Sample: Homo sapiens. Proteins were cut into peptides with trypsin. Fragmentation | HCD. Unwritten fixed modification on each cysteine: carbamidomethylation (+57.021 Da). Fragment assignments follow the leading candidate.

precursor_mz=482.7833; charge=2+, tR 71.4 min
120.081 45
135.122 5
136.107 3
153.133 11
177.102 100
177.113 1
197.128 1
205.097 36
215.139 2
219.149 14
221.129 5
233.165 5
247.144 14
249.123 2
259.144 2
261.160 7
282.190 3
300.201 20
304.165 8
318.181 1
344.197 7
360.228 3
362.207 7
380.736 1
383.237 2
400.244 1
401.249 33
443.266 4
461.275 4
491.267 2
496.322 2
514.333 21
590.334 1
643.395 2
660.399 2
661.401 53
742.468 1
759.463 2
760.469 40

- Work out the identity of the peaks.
    153.133 y(1)+ +K(+6.02)
  300.201 y(2)+ +F
  401.249 y(3)+ +T
  514.333 y(4)+ +I
  661.401 y(5)+ +F
  760.469 y(6)+ +V
  380.736 y(6)++
  205.097 b(2)+ +GF
  304.165 b(3)+ +V
  135.122 y(1)-H2O+
  136.107 y(1)-NH3+
  282.190 y(2)-H2O+
  383.237 y(3)-H2O+
  496.322 y(4)-H2O+
  643.395 y(5)-H2O+
  177.102 a(2)+
  197.128 int(IT-H2O)
  215.139 int(IT)
  219.149 int(FV-CO)
  221.129 int(TF-CO)
  233.165 int(FI-CO)
  247.144 int(FV)
  249.123 int(TF)
  261.160 int(FI)
  344.197 int(FIT-H2O)
  360.228 int(VFI)
  362.207 int(FIT)
  461.275 int(VFIT)
  120.081 Imm-F

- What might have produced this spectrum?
  1. GFVFITFK(+6.02), 0.99

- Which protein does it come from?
  Heterogeneous nuclear ribonucleoprotein A/B (HNRNPAB, Q99729), residues 196 to 203.

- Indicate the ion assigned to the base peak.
  m/z: 177.102 | Ion: a(2)+ | Description: the first 2 residues (GF), charge 1+, minus CO

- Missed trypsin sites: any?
  Count: 0.